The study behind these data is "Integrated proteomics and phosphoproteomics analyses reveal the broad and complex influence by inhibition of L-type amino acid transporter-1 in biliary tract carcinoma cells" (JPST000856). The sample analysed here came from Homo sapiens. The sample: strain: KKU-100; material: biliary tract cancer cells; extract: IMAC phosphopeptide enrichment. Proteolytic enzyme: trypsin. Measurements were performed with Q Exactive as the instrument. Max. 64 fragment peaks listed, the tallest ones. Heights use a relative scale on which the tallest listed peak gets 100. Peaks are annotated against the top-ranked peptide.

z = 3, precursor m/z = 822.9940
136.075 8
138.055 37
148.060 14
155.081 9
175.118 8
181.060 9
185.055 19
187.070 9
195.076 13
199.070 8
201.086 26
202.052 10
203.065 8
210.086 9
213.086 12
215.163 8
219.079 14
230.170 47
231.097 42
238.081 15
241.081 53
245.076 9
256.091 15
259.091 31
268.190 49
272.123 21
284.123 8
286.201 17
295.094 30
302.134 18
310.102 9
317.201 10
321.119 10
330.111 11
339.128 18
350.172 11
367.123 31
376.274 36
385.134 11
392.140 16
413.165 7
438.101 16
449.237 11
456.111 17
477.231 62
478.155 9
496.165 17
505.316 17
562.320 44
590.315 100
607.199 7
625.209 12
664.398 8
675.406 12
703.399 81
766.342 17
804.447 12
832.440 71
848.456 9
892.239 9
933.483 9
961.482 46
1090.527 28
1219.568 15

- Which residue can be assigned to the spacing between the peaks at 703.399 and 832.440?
  The spacing of 129.041 matches glutamate (E), whose residue mass is 129.043.

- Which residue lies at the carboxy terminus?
  The residue is glutamate (E).

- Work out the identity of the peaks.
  {"y1": 148.060, "y2": 295.094, "b1": 317.201, "b2": 477.231, "b3": 590.315, "b4": 703.399, "b5": 832.440, "b6": 961.482, "b7": 1090.527, "b8": 1219.568, "y2-CH4SO": 231.097, "y3-CH4SO": 302.134, "a2": 449.237, "a3": 562.320, "a4": 675.406, "a5": 804.447, "a6": 933.483, "int EAA": 272.123, "whole tag": 230.170}

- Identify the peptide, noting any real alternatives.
  (+229.16)-SC(+57.02)LLEEEEES(+79.97)GEEAAEAM(+15.99)E
ID confidence: secure, 99%
Not ruled out: none in contention

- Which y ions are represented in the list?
  y1 and y2.

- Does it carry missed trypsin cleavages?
  No.

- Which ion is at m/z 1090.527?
  m/z 1090.527 is assigned as b7, that is, the first 7 residues (SCLLEEE), charge 1+.

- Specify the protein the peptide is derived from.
  Ribonuclease P/MRP protein subunit POP5 (POP5, Q969H6), residues 145 to 163.